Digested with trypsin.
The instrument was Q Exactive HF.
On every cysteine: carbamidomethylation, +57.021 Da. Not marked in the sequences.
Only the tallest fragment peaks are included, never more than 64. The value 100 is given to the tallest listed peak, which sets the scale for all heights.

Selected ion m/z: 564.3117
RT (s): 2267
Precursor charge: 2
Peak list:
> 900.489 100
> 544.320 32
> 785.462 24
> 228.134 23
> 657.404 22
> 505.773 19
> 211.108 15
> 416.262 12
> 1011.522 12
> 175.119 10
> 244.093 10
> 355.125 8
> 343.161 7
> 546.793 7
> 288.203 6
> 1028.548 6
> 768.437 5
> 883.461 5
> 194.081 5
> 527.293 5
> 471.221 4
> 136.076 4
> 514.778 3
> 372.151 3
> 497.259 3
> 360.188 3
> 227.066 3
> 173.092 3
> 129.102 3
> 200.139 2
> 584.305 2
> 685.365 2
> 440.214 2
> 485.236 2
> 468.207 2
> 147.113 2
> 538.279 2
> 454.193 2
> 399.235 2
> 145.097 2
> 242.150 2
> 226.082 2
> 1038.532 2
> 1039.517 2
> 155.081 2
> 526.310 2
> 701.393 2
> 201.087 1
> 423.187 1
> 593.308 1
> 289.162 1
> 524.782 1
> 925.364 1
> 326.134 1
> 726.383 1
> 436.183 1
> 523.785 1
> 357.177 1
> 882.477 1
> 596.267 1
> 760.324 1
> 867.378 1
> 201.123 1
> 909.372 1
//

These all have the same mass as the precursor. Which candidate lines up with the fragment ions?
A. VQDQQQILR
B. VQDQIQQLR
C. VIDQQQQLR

Option: B; peptide: VQDQIQQLR. b and y ions matched to peaks: 10 for A, 13 for B and 7 for C.

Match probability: 99%
Fragment matches: 900.489: y7; 544.320: y4; 785.462: y6; 228.134: b2; 657.404: y5; 505.773: y8-H2O²⁺; 211.108: b2-NH3; 416.262: y3; 1011.522: y8-NH3; 175.119: y1; 244.093: internal QD; 343.161: b3; 288.203: y2; 1028.548: y8; 768.437: y6-NH3; 883.461: y7-NH3; 527.293: y4-NH3; 471.221: b4; 514.778: y8²⁺; 372.151: internal QDQ; 200.139: a2; 584.305: b5; 485.236: internal QDQI; 454.193: b4-NH3; 399.235: y3-NH3; 242.150: internal QI; 526.310: y4-H2O; 326.134: b3-NH3; 357.177: internal DQI; 882.477: y7-H2O